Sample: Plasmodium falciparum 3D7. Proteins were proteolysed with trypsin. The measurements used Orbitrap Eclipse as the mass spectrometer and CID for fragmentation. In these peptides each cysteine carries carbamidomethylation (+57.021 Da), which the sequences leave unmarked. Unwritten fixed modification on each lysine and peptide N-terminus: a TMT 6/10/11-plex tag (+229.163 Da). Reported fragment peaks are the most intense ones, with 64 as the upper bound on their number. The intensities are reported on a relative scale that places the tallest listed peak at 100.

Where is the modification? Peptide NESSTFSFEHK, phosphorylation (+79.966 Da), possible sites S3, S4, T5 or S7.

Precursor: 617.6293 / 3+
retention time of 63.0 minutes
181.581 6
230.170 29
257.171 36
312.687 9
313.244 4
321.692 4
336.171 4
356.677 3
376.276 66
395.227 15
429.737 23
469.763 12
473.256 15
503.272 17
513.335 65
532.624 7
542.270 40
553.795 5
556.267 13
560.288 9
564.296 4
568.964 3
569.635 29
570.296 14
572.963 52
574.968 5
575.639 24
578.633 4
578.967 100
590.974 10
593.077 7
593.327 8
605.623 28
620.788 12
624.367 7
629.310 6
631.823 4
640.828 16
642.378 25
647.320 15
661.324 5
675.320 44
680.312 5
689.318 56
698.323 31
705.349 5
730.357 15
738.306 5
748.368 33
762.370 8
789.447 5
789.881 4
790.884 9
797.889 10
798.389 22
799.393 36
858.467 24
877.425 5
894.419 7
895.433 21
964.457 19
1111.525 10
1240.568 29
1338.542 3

Modified at S7: NESSTFS(ph)FEHK. With the modification on S7 there is a fit to b5 at 748.368 and b6 at 895.433; with it on T5 there is not. ion(s): b4 at 647.320, b5 at 748.368 and b6 at 895.433 | fits: S7 | does not fit: S4. With the modification on S7 there is a fit to b4 at 647.320, b5 at 748.368 and b6 at 895.433; with it on S3 there is not.

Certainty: confident
Ions assigned:
mz,ion
230.170,whole tag
257.171,y2^2+
312.687,y3-H2O^2+
321.692,y3^2+
376.276,y1
395.227,y4^2+
429.737,y5-H3PO4^2+
473.256,b2
503.272,y6-H3PO4^2+
513.335,y2
553.795,y7-H3PO4^2+
560.288,b3
624.367,y3-H2O
629.310,b4-H2O
640.828,y9-H3PO4^2+
642.378,y3
647.320,b4
689.318,b10-H3PO4^2+
705.349,y10-H3PO4^2+
730.357,b5-H2O
738.306,b10^2+
748.368,b5
789.447,y4
858.467,y5-H3PO4
877.425,b6-H2O
895.433,b6
964.457,b7-H3PO4
1111.525,b8-H3PO4
1240.568,b9-H3PO4
1338.542,b9